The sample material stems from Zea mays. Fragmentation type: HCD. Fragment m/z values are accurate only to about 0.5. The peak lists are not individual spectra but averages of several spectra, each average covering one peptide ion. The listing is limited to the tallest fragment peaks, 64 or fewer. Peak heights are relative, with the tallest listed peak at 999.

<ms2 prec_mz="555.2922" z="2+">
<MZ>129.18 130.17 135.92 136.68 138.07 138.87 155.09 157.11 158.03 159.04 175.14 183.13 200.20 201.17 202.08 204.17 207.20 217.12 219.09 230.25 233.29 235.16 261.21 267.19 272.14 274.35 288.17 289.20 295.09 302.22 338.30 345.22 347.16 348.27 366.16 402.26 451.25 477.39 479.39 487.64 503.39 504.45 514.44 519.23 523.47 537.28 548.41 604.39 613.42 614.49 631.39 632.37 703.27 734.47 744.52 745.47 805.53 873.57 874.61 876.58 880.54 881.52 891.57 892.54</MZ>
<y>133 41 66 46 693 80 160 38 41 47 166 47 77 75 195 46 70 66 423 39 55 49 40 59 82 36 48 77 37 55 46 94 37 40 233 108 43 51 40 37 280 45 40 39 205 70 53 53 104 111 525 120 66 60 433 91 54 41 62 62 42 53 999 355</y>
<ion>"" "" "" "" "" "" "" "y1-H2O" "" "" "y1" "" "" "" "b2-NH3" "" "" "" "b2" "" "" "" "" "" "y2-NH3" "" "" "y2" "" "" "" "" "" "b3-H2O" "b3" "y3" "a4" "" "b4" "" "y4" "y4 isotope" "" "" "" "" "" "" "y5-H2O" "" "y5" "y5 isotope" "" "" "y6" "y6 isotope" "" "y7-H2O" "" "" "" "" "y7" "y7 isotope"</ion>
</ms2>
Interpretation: AM(+15.99)FLQTLNR
Chance of being right: 99%
Mods: oxidation on M2
Calculated monoisotopic mass: 1108.5699 Da
Bonds covered: 7 of 8